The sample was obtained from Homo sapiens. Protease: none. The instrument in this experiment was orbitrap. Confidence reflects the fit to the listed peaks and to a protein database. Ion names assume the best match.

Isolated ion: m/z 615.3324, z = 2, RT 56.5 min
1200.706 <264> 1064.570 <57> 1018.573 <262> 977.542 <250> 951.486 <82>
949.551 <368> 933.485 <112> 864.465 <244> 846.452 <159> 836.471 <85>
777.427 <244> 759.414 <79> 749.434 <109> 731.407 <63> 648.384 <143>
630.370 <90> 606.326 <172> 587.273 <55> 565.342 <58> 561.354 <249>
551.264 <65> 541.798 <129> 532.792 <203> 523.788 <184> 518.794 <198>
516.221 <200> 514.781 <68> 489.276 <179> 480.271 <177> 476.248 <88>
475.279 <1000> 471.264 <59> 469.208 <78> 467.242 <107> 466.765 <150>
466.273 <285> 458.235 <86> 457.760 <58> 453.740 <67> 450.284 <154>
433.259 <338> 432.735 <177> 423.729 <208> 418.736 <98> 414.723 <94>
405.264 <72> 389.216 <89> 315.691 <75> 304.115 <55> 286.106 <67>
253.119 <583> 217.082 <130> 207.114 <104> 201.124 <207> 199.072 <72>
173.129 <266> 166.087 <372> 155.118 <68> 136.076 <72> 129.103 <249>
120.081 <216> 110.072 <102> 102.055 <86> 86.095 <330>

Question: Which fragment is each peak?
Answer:
86.095,Imm-L/I
102.055,Imm-E
120.081,Imm-F
136.076,Imm-Y
166.087,y1+
173.129,SL-CO internal
199.072,SE-H2O internal
201.124,SL internal
217.082,SE internal
253.119,y2+
286.106,SES-H2O internal
304.115,SES internal
315.691,b5-H2O++
389.216,b6++
405.264,a3+
423.729,b7-H2O++
432.735,b7++
433.259,b3+
480.271,b8-H2O++
489.276,b8++
523.788,b9-H2O++
532.792,b9++
561.354,b4+
606.326,parent-H2O++
630.370,b5-H2O+
648.384,b5+
749.434,a6+
759.414,b6-H2O+
777.427,b6+
836.471,a7+
846.452,b7-H2O+
864.465,b7+
949.551,a8+
977.542,b8+
1064.570,b9+

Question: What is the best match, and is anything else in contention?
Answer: RYLKSESLSF
Estimated probability: 0.99